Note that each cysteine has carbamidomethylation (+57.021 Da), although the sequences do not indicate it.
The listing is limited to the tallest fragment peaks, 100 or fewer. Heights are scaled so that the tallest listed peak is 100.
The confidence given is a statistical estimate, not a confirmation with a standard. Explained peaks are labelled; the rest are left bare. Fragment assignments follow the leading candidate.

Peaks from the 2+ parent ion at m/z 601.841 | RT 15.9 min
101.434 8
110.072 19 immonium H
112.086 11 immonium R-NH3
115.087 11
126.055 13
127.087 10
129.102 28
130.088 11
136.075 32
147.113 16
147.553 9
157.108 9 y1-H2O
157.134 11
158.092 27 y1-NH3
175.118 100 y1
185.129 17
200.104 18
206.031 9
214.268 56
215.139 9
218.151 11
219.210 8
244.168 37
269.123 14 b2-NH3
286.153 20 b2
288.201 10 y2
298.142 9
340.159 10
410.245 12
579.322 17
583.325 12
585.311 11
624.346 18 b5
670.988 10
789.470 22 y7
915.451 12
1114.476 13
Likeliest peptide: REQPLPHGLR (near certain)
Mods: none | Formula: C52H87N19O14 | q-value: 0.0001 | Precursor neutral mass: 1201.667 Da | Order taken from the database: R1-E2, P4-L5, P6-G8

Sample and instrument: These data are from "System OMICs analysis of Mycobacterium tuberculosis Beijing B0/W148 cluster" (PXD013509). Origin (species): Mycobacterium tuberculosis. Sample conditions: material: cells; medium: Middlebrook 7H9 with OADC; extract: whole-cell lysate, in-gel trypsin digest. The proteins were cleaved with trypsin. Mass spectrometer used: Q Exactive.